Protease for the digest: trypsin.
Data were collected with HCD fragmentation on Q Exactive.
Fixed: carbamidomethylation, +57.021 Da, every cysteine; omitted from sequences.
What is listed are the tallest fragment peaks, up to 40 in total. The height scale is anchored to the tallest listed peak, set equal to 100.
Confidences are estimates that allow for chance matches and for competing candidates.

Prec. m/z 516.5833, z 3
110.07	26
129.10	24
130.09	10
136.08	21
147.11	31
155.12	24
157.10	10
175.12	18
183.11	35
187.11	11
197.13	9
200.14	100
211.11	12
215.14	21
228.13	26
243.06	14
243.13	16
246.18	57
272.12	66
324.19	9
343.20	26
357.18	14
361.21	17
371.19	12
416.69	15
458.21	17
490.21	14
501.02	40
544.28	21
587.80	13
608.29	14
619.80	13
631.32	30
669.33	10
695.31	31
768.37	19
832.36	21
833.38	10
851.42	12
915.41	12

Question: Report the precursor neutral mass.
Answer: It comes to 1546.728 Da, via (m/z − 1.00728) × 3.

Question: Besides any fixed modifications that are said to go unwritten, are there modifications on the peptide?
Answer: Yes, the peptide bears oxidation on M6 and oxidation on M11.

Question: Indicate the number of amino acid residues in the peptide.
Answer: It has 14 residues.

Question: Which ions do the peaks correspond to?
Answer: 200.14: a2 | 695.31: y7 | 631.32: y7-CH4SO | 110.07: immonium H | 228.13: b2 | 832.36: y8 | 544.28: y6-CH4SO | 768.37: y8-CH4SO | 175.12: y1 | 458.21: y9-CH4SO²⁺ | 416.69: y8²⁺ | 357.18: b3 | 608.29: y6 | 490.21: y9²⁺ | 211.11: b2-NH3 | 915.41: y9-CH4SO

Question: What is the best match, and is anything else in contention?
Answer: NLELVM[Oxidation]HSAAM[Oxidation]SGR, probability 0.99

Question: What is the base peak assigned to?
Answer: The ion observed at m/z 200.14 is a2. It represents the first 2 residues (NL), charge 1+, minus CO.

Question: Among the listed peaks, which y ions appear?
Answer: y1, y6, y7, y8 and y9.

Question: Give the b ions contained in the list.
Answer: b2 and b3.